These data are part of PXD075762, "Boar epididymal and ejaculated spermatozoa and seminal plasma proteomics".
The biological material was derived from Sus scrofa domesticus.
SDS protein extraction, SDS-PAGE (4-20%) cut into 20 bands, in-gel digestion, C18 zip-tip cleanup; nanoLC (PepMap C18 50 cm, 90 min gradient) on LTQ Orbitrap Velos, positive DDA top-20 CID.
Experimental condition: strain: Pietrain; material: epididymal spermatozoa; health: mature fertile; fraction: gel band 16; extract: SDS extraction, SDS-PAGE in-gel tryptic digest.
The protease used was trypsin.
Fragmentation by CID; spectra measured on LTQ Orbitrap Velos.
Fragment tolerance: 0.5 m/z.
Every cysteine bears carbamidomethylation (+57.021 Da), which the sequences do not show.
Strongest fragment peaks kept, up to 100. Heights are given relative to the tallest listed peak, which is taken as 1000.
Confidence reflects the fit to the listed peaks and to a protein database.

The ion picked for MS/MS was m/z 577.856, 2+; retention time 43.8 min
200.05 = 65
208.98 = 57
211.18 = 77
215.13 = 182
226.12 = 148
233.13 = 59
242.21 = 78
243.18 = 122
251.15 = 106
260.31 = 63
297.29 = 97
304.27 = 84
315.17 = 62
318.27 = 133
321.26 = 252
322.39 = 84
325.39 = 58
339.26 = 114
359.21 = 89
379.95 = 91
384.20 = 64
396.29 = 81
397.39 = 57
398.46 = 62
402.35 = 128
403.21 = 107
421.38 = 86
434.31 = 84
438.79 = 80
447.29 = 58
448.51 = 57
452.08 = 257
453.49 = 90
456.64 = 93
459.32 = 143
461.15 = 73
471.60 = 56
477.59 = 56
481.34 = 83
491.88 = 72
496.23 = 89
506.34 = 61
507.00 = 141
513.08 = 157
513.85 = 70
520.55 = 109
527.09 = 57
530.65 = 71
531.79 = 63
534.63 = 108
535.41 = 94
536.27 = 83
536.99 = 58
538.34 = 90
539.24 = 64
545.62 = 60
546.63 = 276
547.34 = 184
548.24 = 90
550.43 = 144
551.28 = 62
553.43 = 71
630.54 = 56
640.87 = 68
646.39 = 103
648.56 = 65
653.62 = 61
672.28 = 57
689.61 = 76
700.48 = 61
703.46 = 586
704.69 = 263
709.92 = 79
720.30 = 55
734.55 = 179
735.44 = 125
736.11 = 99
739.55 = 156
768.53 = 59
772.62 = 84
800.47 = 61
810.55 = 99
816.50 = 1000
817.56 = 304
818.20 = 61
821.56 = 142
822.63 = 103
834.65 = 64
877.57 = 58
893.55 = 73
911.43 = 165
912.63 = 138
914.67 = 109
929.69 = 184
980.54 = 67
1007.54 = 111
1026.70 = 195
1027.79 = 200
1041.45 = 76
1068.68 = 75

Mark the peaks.
547.34 [y4]; 646.39 [y5]; 703.46 [y6]; 816.50 [y7]; 929.69 [y8]; 1026.70 [y9]; 226.12 [b2]; 339.26 [b3]; 980.54 [b9]; 321.26 [b3-H2O]; 834.65 [b8-H2O]; 434.31 [y3 or b4-H2O]; 548.24 [y4 isotope]; 817.56 [y7 isotope]

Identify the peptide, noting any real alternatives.
KPIIGVLMQR
Probability: 99%